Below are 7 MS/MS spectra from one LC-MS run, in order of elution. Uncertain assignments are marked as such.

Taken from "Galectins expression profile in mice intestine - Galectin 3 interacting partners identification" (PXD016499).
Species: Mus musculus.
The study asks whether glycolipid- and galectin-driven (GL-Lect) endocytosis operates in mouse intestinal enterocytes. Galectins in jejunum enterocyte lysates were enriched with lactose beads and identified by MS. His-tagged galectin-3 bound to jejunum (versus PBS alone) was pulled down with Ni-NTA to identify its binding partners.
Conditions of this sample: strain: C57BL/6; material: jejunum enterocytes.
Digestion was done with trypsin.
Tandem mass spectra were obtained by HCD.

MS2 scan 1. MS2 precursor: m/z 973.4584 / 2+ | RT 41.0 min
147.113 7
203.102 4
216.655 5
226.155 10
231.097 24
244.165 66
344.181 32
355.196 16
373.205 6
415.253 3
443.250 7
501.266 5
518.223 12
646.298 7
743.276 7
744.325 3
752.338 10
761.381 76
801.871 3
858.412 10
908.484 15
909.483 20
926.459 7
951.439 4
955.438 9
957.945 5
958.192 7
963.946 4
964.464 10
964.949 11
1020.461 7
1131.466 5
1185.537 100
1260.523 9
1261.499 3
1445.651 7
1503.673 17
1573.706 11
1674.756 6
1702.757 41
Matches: {"TEIVPDRDGSDPYQEPK": "99%"}
Chemical formula: C83H128N22O32; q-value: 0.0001; Precursor neutral mass: 1944.902 Da
Assignments: 147.11 y1 | 203.10 a2 | 226.16 y2-H2O | 231.10 b2 | 244.17 y2 | 344.18 b3 | 355.20 y3-H2O | 373.21 y3 | 415.25 a4 | 443.25 b4 | 501.27 y4 | 518.22 internal PYQE | 646.30 y11 2+ | 752.34 y13 2+ | 761.38 y6 | 801.87 y14 2+ | 858.41 y15 2+ | 926.46 b8 | 964.95 p-NH3 2+ | 1020.46 y9 | 1185.54 b11 | 1445.65 b13 | 1503.67 y13 | 1573.71 b14 | 1674.76 a15 | 1702.76 b15

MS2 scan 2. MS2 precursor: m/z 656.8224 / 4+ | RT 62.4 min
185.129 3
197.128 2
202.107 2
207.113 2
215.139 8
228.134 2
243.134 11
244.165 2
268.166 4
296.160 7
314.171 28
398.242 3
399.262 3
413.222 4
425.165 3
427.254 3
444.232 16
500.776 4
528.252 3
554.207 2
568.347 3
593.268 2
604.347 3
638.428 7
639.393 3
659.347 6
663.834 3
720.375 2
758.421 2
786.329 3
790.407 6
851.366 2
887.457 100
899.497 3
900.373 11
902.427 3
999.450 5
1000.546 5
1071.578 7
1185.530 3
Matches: {"GIWHNNEKSFLIWVNEEDHTR": "90%"}
Chemical formula: C118H170N34O35; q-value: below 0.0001; Source protein: Creatine kinase U-type, mitochondrial (Ckmt1, P30275); Precursor neutral mass: 2623.260 Da
Assignments: 207.11 y3 2+ | 413.22 y3 | 528.25 y4 | 593.27 y9 2+ | 663.83 b11 2+ | 720.38 b12 2+ | 786.33 y6 | 851.37 b7 | 887.46 y14 2+ | 900.37 y7 | 999.45 y8 | 1185.53 y9
Probable co-eluting peptide: ELALPGELTQSR (2+), giving 243.13 b2 | 314.17 b3 | 427.25 b4 | 790.41 y7 | 1000.55 y9 | 1071.58 y10

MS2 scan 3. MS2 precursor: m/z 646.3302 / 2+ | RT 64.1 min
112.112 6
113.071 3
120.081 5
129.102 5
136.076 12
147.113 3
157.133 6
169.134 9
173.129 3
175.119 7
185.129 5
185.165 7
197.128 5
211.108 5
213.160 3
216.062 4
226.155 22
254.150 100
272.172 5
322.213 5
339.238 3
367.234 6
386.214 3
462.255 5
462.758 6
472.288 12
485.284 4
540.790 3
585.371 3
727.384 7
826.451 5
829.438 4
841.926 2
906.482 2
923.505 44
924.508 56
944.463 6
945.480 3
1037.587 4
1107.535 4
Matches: {"LAYDDEIPSLR": "90%"}
Chemical formula: C57H90N14O20; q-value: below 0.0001; Source protein: Exosome complex exonuclease RRP44 (Dis3, Q9CSH3); Precursor neutral mass: 1290.646 Da
Assignments: 136.08 immonium Y | 157.13 a2 | 175.12 y1 | 185.13 b2 | 472.29 y4 | 585.37 y5 | 829.44 y7 | 944.46 y8 | 1107.54 y9

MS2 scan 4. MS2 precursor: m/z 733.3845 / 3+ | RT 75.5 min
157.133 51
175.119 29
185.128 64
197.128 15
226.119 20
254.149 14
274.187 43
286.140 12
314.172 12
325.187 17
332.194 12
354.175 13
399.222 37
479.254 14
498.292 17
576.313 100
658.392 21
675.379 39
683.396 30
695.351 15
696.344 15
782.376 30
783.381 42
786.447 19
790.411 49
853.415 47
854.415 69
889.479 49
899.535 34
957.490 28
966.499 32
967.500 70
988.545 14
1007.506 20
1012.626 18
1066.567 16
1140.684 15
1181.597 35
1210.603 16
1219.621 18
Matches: {"ALASLMTYKC(+57.02)AVVDVPFGGAK": "90%"}
Chemical formula: C99H160N24O28S2; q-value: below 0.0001; Source protein: Glutamate dehydrogenase 1, mitochondrial (Glud1, P26443); Precursor neutral mass: 2197.132 Da
Assignments: 157.13 a2 | 185.13 b2 | 314.17 internal VVD | 325.19 b4-H2O | 332.19 y4 | 479.25 y5 | 576.31 y6 | 675.38 y7 | 696.34 b13-NH3 2+ | 790.41 y8 | 889.48 y9 | 988.55 y10 | 1007.51 y19 2+ | 1210.60 b11 | 1219.62 y12
Probable co-eluting peptide: LAVDVIASSFGQTR (2+), giving 175.12 y1 | 399.22 b4 | 498.29 b5 | 695.35 y6 | 782.38 y7 | 853.42 y8 | 966.50 y9

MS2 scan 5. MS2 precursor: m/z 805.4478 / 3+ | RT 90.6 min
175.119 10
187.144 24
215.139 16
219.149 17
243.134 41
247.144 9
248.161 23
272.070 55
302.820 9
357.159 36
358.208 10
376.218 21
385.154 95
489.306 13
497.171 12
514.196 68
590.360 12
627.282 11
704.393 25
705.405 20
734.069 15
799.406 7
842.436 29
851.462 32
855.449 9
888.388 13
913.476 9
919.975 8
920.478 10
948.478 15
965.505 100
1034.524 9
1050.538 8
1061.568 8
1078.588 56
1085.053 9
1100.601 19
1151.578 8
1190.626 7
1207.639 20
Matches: {"TLPDEVLTKEVEELILTESKK": "60%"}
Precursor neutral mass: 2413.322 Da
Assignments: 187.14 a2 | 215.14 b2 | 705.41 y6 | 734.07 y19 3+ | 851.46 b8-H2O | 855.45 b15 2+ | 1061.57 b19-H2O 2+ | 1100.60 y19 2+ | 1207.64 b11-H2O
Probable co-eluting peptide: C(+57.02)QLEINFNTLQTK (2+), giving 248.16 y2 | 376.22 y3 | 489.31 y4 | 704.39 y6 | 965.51 y8 | 1078.59 y9

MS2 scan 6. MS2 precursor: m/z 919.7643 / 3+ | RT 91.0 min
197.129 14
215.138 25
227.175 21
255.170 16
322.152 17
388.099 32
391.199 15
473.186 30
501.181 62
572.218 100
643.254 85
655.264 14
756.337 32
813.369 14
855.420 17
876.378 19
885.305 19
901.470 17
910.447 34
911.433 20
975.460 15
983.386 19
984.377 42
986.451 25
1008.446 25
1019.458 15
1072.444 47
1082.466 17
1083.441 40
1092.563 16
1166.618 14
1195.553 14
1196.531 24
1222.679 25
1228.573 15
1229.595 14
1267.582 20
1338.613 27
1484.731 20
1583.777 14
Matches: {"TIEDDLVSALVQAGC(+57.02)IPENHGTDM(+15.99)R": "60%"}
Precursor neutral mass: 2756.271 Da
Assignments: 197.13 b2-H2O | 215.14 b2 | 322.15 y2 | 855.42 b8-H2O | 986.45 y18 2+ | 1008.45 y9-CH4SO | 1072.44 y9

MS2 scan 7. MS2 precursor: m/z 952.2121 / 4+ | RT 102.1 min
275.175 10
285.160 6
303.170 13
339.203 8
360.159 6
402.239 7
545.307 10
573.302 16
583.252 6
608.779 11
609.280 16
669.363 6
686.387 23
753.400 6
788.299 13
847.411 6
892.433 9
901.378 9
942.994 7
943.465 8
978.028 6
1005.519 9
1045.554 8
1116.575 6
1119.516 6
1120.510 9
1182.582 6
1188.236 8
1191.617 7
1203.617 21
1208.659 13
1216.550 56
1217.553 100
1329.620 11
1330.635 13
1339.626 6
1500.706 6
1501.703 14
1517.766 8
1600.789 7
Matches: {"MLDAEDIVNTARPDEKAIMTYVSSFYHAFSGAQK": "60%"}
Precursor neutral mass: 3804.819 Da
Assignments: 275.18 y2 | 360.16 b3 | 1329.62 y12 | 1330.64 y12 isotope